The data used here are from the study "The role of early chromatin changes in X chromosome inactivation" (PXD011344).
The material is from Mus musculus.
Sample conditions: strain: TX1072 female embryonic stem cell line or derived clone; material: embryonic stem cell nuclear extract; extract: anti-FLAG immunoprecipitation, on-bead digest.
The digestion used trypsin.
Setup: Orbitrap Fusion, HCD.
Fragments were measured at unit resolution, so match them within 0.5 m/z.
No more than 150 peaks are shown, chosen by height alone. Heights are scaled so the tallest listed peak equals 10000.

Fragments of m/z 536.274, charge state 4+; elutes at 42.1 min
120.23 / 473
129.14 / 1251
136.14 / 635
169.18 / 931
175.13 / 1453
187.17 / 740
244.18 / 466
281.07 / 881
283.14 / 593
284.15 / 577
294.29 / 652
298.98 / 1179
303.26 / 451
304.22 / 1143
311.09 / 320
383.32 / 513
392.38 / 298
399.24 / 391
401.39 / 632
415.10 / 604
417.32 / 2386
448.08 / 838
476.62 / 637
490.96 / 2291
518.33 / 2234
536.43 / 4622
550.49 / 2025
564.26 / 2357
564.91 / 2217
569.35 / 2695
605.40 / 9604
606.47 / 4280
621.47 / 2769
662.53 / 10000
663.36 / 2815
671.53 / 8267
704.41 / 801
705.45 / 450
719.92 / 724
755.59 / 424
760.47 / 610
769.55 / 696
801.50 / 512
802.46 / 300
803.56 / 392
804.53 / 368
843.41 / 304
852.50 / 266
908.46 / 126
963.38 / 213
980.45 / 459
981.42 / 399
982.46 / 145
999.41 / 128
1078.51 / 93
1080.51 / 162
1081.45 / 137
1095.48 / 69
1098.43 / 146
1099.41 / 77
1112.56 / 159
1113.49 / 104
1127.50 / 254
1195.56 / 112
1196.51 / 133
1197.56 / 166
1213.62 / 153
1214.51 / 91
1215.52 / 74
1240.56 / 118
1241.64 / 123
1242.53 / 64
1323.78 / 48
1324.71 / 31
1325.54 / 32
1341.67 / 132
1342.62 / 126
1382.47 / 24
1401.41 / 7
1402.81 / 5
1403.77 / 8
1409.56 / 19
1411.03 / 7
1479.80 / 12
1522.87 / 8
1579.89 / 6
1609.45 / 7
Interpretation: KDGWNQNHFITPVSTLER
Chance of being right: 99%
Lower-ranked matches: none found
PTMs: none
Molecular formula: C95H144N28O29
Explained intensity: 63%
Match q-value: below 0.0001
Protein: Plakophilin-4 (Pkp4, Q68FH0)
Position in protein: 1002-1019
Taxon: Mus musculus
Measured neutral mass: 2141.067 Da
Stretches of unproven order: K1-D2, G3-N7, I10-T11
Peak labels: imm F at 120.23, y(1) at 175.13, b(2) at 244.18, b(3)-18 at 283.14, y(5)^2 at 303.26, y(2) at 304.22, y(3)-18 at 399.24, y(7)^2 at 401.39, y(3) at 417.32, b(11)^3 at 448.08, b(8)^2 at 490.96, y(4) at 518.33, b(9)^2 at 564.26, y(5) at 605.40, y(5) iso1 at 606.47, b(11)-18^2 at 662.53, b(11)^2 at 671.53, y(6) at 704.41, y(6) iso1 at 705.45, b(12)^2 at 719.92, b(13)-18^2 at 760.47, b(13)^2 at 769.55, y(7) at 801.50, y(7) iso1 at 802.46, b(7) at 843.41, b(8)-17 at 963.38, b(8) at 980.45, b(9) at 1127.50, b(11) at 1341.67, b(11) iso1 at 1342.62